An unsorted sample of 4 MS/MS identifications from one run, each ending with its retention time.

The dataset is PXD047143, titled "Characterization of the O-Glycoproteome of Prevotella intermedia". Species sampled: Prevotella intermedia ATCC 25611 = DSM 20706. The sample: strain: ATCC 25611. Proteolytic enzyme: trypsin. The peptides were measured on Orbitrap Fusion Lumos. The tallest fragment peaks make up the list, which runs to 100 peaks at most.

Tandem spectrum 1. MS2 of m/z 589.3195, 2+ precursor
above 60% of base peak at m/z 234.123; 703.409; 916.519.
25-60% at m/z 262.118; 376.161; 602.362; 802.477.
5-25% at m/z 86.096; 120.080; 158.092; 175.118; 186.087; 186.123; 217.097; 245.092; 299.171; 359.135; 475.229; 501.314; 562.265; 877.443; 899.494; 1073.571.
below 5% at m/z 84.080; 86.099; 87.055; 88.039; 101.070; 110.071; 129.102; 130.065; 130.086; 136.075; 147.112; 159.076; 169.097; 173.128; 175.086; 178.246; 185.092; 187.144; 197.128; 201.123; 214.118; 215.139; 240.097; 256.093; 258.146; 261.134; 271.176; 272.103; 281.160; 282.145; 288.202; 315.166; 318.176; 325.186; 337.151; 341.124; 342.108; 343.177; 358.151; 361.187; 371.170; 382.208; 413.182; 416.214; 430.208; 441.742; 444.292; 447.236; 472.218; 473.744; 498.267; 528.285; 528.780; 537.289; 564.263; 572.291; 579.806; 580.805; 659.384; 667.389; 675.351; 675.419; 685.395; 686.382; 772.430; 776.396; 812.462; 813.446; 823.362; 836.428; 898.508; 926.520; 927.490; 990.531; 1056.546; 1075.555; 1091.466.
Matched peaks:
| m/z | ion |
|---|---|
| 86.10 | immonium L/I |
| 87.06 | a1 |
| 120.08 | immonium F |
| 158.09 | y1-NH3 |
| 159.08 | internal TG |
| 173.13 | internal VT-CO |
| 175.12 | y1 |
| 186.12 | internal NV-CO |
| 201.12 | internal VT |
| 214.12 | internal NV |
| 234.12 | a2 |
| 245.09 | b2-NH3 |
| 262.12 | b2 |
| 271.18 | y2-NH3 |
| 288.20 | y2 |
| 315.17 | internal NVT |
| 358.15 | b3-H2O |
| 359.14 | b3-NH3 |
| 361.19 | internal FNV |
| 376.16 | b3 |
| 416.21 | internal NVTT |
| 444.29 | y4 |
| 447.24 | a4 |
| 475.23 | b4 |
| 501.31 | y5 |
| 580.81 | prec-NH3^2 |
| 602.36 | y6 |
| 685.40 | y7-H2O |
| 686.38 | y7-NH3 |
| 703.41 | y7 |
| 802.48 | y8 |
| 898.51 | y9-H2O |
| 899.49 | y9-NH3 |
| 916.52 | y9 |
Call: NFNVTTGGVIR
Estimated confidence: confident
Eluted at 35.0 min

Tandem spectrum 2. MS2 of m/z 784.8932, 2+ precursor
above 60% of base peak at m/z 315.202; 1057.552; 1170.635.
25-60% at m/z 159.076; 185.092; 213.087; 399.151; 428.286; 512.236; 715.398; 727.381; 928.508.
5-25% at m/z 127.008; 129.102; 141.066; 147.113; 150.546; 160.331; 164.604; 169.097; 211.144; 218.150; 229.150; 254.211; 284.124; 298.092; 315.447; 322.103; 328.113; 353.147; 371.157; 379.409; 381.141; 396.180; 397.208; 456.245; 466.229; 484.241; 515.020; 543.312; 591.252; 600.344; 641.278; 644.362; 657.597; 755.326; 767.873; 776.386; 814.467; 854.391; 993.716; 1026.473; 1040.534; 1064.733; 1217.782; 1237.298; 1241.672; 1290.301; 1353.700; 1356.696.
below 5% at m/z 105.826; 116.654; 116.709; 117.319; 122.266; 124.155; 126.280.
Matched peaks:
| m/z | ion |
|---|---|
| 129.10 | y1-H2O |
| 147.11 | y1 |
| 169.10 | internal PA |
| 185.09 | a2 |
| 211.14 | internal LP |
| 213.09 | b2 |
| 218.15 | y2 |
| 284.12 | internal PN[Deamidated]A |
| 315.20 | y3 |
| 328.11 | b3 |
| 371.16 | a4 |
| 381.14 | b4-H2O |
| 397.21 | internal PN[Deamidated]AI |
| 399.15 | b4 |
| 428.29 | y4 |
| 456.25 | y9-NH3^2 |
| 484.24 | a5 |
| 512.24 | b5 |
| 543.31 | y5 |
| 641.28 | b6 |
| 644.36 | y6 |
| 715.40 | y7 |
| 727.38 | y14^2 |
| 755.33 | b7 |
| 776.39 | prec-NH3^2 |
| 814.47 | y8 |
| 854.39 | b8 |
| 928.51 | y9 |
| 1026.47 | b10 |
| 1040.53 | y10-NH3 |
| 1057.55 | y10 |
| 1170.64 | y11 |
| 1241.67 | y12 |
| 1356.70 | y13 |
Call: DPN[Deamidated]AIENVATDLPAK
Estimated confidence: confident
Eluted at 43.2 min

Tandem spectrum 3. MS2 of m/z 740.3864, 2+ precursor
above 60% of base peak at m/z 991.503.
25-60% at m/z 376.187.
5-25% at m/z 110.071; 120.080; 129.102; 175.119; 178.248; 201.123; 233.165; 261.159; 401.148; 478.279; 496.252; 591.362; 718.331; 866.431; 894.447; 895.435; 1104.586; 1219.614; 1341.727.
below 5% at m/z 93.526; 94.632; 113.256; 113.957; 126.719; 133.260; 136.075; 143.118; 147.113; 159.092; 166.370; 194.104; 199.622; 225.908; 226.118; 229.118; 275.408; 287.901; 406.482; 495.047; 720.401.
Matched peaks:
| m/z | ion |
|---|---|
| 120.08 | immonium F |
| 175.12 | y1 |
| 201.12 | internal ID-CO |
| 229.12 | internal ID |
| 233.17 | a2 |
| 261.16 | b2 |
| 376.19 | b3 |
| 401.15 | internal PC[Propionamide]E |
| 478.28 | y4 |
| 496.25 | y8^2 |
| 591.36 | y5 |
| 720.40 | y6 |
| 894.45 | y7 |
| 991.50 | y8 |
| 1104.59 | y9 |
| 1219.61 | y10 |
Call: FIDIPC[Propionamide]EIGFVR
Estimated confidence: probable
Eluted at 51.1 min

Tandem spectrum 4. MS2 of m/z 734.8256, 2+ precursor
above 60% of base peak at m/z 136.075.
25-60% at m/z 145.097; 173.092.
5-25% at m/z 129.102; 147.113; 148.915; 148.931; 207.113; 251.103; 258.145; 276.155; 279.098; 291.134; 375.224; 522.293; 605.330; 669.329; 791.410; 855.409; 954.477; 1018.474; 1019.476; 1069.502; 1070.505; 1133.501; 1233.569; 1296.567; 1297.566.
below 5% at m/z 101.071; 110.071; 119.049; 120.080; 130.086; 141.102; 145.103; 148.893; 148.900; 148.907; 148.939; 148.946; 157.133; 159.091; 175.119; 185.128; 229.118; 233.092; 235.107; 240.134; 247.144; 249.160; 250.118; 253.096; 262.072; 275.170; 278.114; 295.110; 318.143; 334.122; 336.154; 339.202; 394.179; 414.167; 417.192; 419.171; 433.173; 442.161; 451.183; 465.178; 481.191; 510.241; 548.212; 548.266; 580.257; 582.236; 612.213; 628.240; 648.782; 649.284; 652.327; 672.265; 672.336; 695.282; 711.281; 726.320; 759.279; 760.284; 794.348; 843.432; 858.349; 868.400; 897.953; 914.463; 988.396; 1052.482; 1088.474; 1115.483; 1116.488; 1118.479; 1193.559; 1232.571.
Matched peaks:
| m/z | ion |
|---|---|
| 120.08 | immonium F |
| 129.10 | y1-H2O |
| 130.09 | y1-NH3 |
| 136.08 | immonium Y |
| 145.10 | a2 |
| 147.11 | y1 |
| 159.09 | immonium W |
| 173.09 | b2 |
| 207.11 | internal AY-CO |
| 229.12 | internal VE |
| 235.11 | internal AY |
| 247.14 | internal FV |
| 251.10 | internal YN[Deamidated]-CO |
| 258.15 | y2-H2O |
| 276.16 | y2 |
| 279.10 | internal YN[Deamidated] |
| 295.11 | internal M[Oxidation]F |
| 318.14 | b3-H2O |
| 334.12 | internal WM[Oxidation] |
| 336.15 | b3 |
| 375.22 | y3 |
| 394.18 | internal M[Oxidation]FV |
| 433.17 | b4-H2O |
| 442.16 | internal YN[Deamidated]Y |
| 451.18 | b4 |
| 465.18 | internal N[Deamidated]YW |
| 481.19 | internal WM[Oxidation]F |
| 522.29 | y4 |
| 580.26 | internal WM[Oxidation]FV |
| 605.33 | y5-CH4SO |
| 612.21 | internal N[Deamidated]YWM[Oxidation] |
| 628.24 | internal YN[Deamidated]YW |
| 648.78 | y9^2 |
| 649.28 | y9^2+i |
| 669.33 | y5 |
| 726.32 | prec-NH3^2 |
| 791.41 | y6-CH4SO |
| 855.41 | y6 |
| 954.48 | y7-CH4SO |
| 1018.47 | y7 |
| 1019.48 | y7+i |
| 1069.50 | y8-CH4SO |
| 1070.51 | y8-CH4SO+i |
| 1115.48 | y8-H2O |
| 1116.49 | y8-H2O+i |
| 1133.50 | y8 |
| 1232.57 | y9-CH4SO |
| 1296.57 | y9 |
| 1297.57 | y9+i |
Call: TAYN[Deamidated]YWM[Oxidation]FVEK
Estimated confidence: confident
Eluted at 45.2 min